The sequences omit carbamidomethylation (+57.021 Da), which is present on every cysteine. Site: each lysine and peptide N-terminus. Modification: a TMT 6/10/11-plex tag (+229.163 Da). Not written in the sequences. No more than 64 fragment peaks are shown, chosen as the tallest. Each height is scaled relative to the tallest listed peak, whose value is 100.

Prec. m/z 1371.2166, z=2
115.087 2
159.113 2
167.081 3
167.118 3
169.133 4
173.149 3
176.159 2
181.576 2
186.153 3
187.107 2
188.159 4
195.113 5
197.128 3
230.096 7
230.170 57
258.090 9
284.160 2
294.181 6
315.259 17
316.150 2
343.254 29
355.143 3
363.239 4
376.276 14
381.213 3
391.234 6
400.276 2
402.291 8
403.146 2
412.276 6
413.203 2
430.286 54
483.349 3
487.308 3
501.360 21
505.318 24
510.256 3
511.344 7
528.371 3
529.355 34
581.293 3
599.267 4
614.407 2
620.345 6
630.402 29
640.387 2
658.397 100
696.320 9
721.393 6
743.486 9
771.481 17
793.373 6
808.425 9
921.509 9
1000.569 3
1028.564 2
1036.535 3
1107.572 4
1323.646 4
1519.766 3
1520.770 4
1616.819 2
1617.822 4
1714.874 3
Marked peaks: y1+ +K at 376.276, y2+ +E at 505.318, y3+ +D at 620.345, y4+ +T at 721.393, y5+ +S at 808.425, y6+ +L at 921.509, y7+ +D at 1036.535, y8+ +A at 1107.572, y10+ +SE at 1323.646, y12+ +PV at 1519.766, y13+ +P at 1616.819, b1+ +L at 343.254, b2+ +S at 430.286, b3+ +V at 529.355, b4+ +E at 658.397, b5+ +I at 771.481, b7+ +PC at 1028.564, y2-H2O+ at 487.308, b2-H2O+ at 412.276, b3-H2O+ at 511.344, b4-H2O+ at 640.387, a1+ at 315.259, a2+ at 402.291, a3+ at 501.360, a4+ at 630.402, a5+ at 743.486, a7+ at 1000.569, int SV-CO at 159.113, int PP-CO at 167.118, int PV-CO at 169.133, int SV at 187.107, int PP at 195.113, int PV at 197.128, int PC-CO at 230.096, int PC at 258.090, int PVS at 284.160, int PPV at 294.181, int SVE at 316.150, int PCP at 355.143, int PPVS at 381.213, int PPPV at 391.234, int SEAD at 403.146, int PVSE at 413.203, int PPVSE at 510.256, int PPVSEA at 581.293, int PVSEAD at 599.267, intact tag at 230.170, y12+ iso1 at 1520.770, y13+ iso1 at 1617.822
Hits:
1. LSVEIPCPPPVSEADLSTDEK (prob. 0.99)
PTMs: only the fixed ones
Calculated monoisotopic mass: 2740.4247 Da
Bond coverage: 17 of 20
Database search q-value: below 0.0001
From protein: Microtubule-associated protein 2 (Map2, P20357)
Measured neutral mass: 2740.419 Da
Residues whose order the peaks leave open: P6-C7, P10-V11, S12-E13

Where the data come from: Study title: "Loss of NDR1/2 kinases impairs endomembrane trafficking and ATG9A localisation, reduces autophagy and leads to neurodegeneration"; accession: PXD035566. The sample is from Mus musculus. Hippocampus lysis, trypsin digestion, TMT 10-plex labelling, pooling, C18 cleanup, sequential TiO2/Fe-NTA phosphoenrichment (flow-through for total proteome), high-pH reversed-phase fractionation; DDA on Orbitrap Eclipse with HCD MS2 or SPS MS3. Recorded for this sample: strain: C57BL/6J background; material: hippocampus; time: postnatal day 20; extract: total proteome (phospho-enrichment flow-through), high-pH reversed-phase fraction; tmt mix: 5 control and 5 Ndr1/2 double knockout hippocampi; fraction: high-pH fraction 4. Proteolytic enzyme: trypsin. Spectra were acquired by HCD fragmentation; the instrument was Orbitrap Eclipse.